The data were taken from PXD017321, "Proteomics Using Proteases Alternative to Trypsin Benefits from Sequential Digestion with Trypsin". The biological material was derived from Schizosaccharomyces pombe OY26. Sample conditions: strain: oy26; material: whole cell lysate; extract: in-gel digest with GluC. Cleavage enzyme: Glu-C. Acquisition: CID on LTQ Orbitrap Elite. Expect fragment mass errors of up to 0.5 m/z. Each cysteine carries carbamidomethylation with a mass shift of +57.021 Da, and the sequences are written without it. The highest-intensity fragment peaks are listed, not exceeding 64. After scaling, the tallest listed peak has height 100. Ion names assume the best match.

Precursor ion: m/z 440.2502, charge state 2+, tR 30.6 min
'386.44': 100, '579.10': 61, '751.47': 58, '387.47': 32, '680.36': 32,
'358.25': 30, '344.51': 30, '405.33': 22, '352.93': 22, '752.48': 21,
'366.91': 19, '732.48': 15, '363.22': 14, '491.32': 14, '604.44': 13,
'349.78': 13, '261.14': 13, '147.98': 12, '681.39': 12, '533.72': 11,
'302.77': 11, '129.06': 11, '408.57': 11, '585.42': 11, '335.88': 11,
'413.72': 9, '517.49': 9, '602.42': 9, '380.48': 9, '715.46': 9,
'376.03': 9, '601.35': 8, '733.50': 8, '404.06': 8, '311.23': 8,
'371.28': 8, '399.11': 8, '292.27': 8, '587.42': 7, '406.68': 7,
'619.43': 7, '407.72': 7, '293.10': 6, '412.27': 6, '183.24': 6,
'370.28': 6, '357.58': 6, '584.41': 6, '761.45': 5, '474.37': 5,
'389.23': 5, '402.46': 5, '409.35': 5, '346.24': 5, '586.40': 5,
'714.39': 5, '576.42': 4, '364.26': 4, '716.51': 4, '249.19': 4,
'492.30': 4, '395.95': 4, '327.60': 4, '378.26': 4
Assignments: y1 at 147.98; y2 at 261.14; y3 at 389.23; y5 at 680.36; y6 at 751.47; b3 at 363.22; b4 at 491.32; b5 at 619.43; b6 at 732.48; b6²⁺ at 366.91; y3-H2O at 371.28; b2-NH3 at 183.24; b3-NH3 at 346.24; b4-NH3 at 474.37; b5-H2O at 601.35; b5-NH3 at 602.42; b6-H2O at 714.39; b6-NH3 at 715.46; b3+i at 364.26; b4+i at 492.30; y5+i at 681.39; b6-NH3+i at 716.51; b6+i at 733.50; y6+i at 752.48
Proposed peptides:
#1 KAYKQLE, probability 99%
Molecular formula: C40H66N10O12
Monoisotopic mass: 878.4862 Da
Precursor mass error: -0.4 ppm
Explained intensity: 35%
Bonds covered: 6 of 6
Source protein: Guanylate kinase (SPBC1198.05, Q9P6I5)
Location: 190-196
Order not shown by the fragments: none